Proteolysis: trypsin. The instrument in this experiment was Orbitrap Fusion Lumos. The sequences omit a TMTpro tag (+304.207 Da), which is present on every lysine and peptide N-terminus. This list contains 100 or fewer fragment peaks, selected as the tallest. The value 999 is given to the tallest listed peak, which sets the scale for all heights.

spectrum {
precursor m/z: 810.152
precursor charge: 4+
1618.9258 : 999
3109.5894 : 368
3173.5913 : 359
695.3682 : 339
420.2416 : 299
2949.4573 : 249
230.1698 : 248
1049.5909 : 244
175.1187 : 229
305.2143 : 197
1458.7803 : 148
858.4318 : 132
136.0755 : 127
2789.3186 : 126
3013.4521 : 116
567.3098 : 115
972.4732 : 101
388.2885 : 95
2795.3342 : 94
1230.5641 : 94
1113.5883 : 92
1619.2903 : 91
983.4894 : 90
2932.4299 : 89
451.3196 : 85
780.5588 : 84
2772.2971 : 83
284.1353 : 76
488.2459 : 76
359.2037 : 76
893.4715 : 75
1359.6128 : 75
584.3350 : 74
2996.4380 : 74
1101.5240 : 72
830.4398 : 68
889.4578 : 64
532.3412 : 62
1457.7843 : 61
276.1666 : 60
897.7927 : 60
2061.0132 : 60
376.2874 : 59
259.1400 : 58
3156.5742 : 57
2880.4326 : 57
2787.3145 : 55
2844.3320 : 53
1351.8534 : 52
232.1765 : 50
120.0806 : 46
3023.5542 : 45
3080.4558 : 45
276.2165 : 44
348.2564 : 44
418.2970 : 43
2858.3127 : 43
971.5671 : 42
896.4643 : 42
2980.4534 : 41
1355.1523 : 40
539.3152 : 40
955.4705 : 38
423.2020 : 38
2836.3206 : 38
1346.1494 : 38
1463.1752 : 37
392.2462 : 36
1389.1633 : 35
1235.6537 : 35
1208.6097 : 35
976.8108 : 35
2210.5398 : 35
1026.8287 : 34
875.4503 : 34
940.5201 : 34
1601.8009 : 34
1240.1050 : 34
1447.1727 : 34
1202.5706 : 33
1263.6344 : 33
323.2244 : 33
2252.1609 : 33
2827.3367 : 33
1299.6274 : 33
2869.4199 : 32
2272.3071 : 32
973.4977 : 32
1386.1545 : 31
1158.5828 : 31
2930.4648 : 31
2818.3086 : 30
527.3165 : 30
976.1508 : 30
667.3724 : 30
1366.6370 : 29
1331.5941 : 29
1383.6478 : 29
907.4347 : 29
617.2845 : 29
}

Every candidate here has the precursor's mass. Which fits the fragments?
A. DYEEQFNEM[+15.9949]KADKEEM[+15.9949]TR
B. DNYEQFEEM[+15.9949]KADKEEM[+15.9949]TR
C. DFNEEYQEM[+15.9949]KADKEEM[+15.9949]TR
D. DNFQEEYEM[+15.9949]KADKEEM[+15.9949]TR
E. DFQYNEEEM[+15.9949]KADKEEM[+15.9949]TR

Answer: E
Matching b and y ions: 10 for A, 10 for B, 10 for C, 9 for D and 12 for E.

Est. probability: 99%
Labelled peaks: y1 at 175.1187, y2 at 276.1666, y3 at 423.2020, y6 at 1113.5883, b1 at 420.2416, b2 at 567.3098, b3 at 695.3682, b4 at 858.4318, b5 at 972.4732, b6 at 1101.5240, b7 at 1230.5641, b8 at 1359.6128, y2-NH3 at 259.1400, y3-CH4SO at 359.2037, y4-CH4SO at 488.2459, y5-CH4SO at 617.2845, y6-CH4SO at 1049.5909, y8-CH4SO at 1235.6537, b12-CH4SO at 2061.0132, a1 at 392.2462, a2 at 539.3152, a3 at 667.3724, a4 at 830.4398, a7 at 1202.5706, prec 2+ at 1619.2903, imm(F) at 120.0806, imm(Y) at 136.0755, tag ion at 305.2143